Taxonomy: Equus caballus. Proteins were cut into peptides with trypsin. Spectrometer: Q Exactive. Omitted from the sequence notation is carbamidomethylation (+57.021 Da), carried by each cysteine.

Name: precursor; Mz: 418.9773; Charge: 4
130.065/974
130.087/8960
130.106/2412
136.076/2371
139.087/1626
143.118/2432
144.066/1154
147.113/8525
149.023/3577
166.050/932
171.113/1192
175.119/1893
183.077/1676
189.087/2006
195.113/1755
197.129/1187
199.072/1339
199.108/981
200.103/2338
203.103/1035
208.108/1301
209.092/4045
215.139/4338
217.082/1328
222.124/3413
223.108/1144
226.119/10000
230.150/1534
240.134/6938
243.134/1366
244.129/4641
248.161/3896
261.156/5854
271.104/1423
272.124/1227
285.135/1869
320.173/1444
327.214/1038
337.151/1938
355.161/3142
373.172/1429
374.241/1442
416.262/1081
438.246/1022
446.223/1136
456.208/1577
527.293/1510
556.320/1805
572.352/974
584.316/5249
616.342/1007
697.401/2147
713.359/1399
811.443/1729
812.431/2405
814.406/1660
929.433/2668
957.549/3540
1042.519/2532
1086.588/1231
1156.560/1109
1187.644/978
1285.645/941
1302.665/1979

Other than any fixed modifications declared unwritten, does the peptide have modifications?
No, none to report.

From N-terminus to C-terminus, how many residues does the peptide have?
Residues: 14.

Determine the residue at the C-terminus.
Lysine, symbol K.

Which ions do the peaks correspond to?
147.113 [y1 +K], 261.156 [y2 +N], 374.241 [y3 +L], 957.549 [y8], 1086.588 [y9 +E], 1187.644 [y10 +T], 1302.665 [y11 +D], 243.134 [b2 +LE], 130.087 [y1-NH3], 244.129 [y2-NH3], 1285.645 [y11-NH3], 215.139 [a2], 327.214 [internal GLR], 355.161 [internal EKD-H2O], 373.172 [internal EKD], 527.293 [internal LRQE]

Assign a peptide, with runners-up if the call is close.
LEKDTEGLRQELNK
Assignment confidence: 99%

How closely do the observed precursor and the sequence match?
Calculation gives m/z 418.9771, hence an error of +0.6 ppm.